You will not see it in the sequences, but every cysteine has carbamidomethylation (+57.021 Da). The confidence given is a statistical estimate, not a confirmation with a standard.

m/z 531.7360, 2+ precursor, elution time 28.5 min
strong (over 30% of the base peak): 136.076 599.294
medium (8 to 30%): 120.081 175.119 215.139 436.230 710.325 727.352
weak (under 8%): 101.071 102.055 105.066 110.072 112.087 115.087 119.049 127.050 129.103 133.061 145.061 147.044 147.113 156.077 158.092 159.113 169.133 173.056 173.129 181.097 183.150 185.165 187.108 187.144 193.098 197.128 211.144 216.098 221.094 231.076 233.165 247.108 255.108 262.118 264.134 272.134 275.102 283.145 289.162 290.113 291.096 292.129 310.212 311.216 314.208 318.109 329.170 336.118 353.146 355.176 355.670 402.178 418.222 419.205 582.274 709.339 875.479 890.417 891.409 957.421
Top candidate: DGYQYFNR
Confidence: firm
Elemental formula: C48H63N13O15
Monoisotopic mass: 1061.4567 Da
Precursor mass error: +0.7 ppm
Bond coverage: 6 of 7
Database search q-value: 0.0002
Residues whose order the peaks leave open: D1-G2
Fragment ions:
175.119,y1
289.162,y2
436.230,y3
599.294,y4
727.352,y5
890.417,y6
173.056,b2
336.118,b3
158.092,y1-17
272.134,y2-17
418.222,y3-18
419.205,y3-17
710.325,y5-17
355.670,y5-17(2+)
318.109,b3-18
145.061,a2
193.098,int(GY-28)
221.094,int(GY)
262.118,int(FN)
264.134,int(YQ-28)
292.129,int(YQ)
101.071,imm Q
112.087,imm R-17
120.081,imm F
136.076,imm Y

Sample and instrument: The digest was prepared with trypsin. Instrument: Q Exactive HF (fragmentation by HCD).